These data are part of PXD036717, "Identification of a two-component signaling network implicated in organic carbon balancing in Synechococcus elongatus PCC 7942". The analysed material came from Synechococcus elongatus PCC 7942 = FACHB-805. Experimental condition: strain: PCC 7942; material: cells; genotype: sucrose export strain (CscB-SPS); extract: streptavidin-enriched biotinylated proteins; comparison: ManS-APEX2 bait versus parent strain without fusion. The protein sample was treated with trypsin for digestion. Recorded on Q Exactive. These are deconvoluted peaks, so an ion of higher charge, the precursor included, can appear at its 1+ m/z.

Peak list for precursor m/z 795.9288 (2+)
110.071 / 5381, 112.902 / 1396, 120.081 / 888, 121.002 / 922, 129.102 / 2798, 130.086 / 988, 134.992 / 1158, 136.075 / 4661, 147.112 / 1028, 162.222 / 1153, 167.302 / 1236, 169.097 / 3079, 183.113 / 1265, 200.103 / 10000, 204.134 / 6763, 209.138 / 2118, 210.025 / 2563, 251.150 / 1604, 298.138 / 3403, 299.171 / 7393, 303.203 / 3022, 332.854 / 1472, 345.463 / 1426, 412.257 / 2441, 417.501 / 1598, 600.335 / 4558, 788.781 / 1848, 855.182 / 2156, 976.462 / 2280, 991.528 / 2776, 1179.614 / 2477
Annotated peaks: 147.112 = y1 +K | 204.134 = y2 +G | 303.203 = y3 +V | 600.335 = y6 +PAE | 200.103 = b2 +AQ | 299.171 = b3 +V | 412.257 = b4 +I | 991.528 = b9 | 129.102 = y1-H2O | 130.086 = y1-NH3 | 169.097 = int PA | 251.150 = int IH | 298.138 = int PAE | 110.071 = immonium H
Call: AQVIHVDIDPAEVGK
How sure: very strong
Calculated monoisotopic mass: 1589.8413 Da | Error: +1.1 ppm | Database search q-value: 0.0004